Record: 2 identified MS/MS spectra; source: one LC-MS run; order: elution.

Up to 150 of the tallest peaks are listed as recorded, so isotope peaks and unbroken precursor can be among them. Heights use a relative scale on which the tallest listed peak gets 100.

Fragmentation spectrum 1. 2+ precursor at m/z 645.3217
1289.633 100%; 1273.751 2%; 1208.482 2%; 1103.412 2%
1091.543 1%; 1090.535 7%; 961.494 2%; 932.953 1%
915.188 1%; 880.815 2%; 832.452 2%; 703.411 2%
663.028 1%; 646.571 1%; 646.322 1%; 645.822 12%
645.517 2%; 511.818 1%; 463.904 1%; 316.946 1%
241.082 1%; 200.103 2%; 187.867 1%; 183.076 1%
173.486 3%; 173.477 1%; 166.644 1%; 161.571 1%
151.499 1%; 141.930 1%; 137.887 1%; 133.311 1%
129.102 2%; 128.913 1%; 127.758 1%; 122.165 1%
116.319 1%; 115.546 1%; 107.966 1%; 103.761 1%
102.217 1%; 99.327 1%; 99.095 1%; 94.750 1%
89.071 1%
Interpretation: AQEEESEAKRL, 0.90
Mods: none
Ions assigned: precursor = 1289.633 | y9 = 1090.535 | y7 = 832.452 | y6 = 703.411 | b2 = 200.103 | y8 = 961.494 | b2-NH3 = 183.076 | y9 M+1 = 1091.543

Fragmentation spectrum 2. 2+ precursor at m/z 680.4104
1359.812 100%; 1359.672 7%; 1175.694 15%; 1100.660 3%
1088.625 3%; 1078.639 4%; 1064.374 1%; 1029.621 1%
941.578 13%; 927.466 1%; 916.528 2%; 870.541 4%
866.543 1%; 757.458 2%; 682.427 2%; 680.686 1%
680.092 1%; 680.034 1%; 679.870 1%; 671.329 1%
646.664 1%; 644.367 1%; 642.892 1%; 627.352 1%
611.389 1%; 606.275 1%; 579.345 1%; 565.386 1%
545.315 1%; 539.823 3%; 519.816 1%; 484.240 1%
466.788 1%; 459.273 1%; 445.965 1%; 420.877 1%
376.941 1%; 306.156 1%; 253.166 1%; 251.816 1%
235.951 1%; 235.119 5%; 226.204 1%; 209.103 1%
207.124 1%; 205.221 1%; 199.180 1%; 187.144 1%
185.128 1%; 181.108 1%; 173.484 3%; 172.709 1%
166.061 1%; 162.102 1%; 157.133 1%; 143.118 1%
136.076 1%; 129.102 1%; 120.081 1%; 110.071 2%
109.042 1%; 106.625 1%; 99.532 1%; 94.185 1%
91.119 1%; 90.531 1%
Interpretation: ALPHAILRLDLAG, 0.99
Mods: none
Ions assigned: precursor = 1359.812 | y11 = 1175.694 | y9 = 941.578 | y8 = 870.541 | y10 = 1078.639 | b10 = 1100.660 | y10²⁺ = 539.823 | imm(H) = 110.071 | y7 = 757.458 | a2 = 157.133 | b12²⁺ = 642.892 | y11-H2O²⁺ = 579.345 | b2 = 185.128 | y6-NH3 = 627.352 | internal PHA = 306.156

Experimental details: The sample originates from Homo sapiens. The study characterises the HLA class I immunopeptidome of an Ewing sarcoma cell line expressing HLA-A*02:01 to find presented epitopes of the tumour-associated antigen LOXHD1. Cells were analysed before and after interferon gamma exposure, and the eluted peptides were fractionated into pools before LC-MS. Conditions of this sample: run type: fraction series; strain: SK-N-MC expressing HLA-A*02:01; material: cells; health: Ewing sarcoma; treatment: untreated; extract: HLA class I peptides (bb7.2 immunoprecipitation); fraction: 10. Protease: none. The spectra were recorded on Orbitrap Fusion.